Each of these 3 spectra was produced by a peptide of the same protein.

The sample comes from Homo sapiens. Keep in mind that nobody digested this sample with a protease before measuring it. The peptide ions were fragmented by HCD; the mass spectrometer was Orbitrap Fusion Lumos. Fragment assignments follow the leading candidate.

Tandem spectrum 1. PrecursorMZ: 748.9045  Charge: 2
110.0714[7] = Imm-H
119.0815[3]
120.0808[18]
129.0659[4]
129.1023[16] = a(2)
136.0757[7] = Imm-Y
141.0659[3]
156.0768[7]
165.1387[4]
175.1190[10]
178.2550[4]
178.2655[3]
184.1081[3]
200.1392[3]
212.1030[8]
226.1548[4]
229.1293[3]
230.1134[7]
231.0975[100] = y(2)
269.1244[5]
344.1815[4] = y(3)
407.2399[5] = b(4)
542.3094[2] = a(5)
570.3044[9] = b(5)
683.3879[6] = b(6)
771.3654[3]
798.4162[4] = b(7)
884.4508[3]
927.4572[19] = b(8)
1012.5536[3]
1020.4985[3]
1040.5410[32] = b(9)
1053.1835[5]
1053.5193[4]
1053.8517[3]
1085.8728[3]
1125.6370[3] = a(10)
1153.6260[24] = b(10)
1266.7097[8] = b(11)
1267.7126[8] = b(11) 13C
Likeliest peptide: GVIHYIDELLIPD
Confidence: 99%

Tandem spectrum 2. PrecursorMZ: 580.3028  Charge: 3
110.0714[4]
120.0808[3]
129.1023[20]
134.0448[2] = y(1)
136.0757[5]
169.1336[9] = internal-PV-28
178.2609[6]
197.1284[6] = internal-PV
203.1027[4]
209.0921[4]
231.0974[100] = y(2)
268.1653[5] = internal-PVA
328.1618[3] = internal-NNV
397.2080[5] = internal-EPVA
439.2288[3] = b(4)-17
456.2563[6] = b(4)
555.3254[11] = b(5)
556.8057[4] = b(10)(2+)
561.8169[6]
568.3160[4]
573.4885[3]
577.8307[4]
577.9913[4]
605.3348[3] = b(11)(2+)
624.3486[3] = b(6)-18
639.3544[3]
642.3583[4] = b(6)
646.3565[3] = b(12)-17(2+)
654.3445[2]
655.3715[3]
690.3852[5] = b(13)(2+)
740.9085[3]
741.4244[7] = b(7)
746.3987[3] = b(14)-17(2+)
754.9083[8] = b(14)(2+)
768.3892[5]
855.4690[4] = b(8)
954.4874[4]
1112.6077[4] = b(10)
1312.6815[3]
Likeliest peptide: KNNVVSVNKEPVAEPD
Confidence: 99%

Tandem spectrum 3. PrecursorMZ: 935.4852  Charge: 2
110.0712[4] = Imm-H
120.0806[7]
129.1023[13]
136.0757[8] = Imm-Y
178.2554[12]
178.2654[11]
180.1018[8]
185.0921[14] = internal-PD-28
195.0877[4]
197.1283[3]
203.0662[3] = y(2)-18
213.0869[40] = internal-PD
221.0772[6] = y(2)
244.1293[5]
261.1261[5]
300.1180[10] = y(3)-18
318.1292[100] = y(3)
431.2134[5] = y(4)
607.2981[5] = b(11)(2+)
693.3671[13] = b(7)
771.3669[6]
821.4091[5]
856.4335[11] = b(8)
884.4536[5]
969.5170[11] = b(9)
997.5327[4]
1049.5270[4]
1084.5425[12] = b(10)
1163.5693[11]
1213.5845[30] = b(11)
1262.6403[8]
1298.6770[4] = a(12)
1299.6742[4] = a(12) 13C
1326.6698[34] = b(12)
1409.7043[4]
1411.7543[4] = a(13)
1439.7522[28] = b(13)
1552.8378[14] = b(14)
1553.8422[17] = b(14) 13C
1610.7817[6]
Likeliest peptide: ATNGVIHYIDELLIPDS
Confidence: 99%

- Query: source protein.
  Transforming growth factor-beta-induced protein ig-h3 (TGFBI, Q15582).

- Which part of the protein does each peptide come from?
  ATNGVIHYIDELLIPDS (359-375), GVIHYIDELLIPD (362-374), KNNVVSVNKEPVAEPD (602-617).

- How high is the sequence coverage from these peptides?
  5% (33 of 683 residues).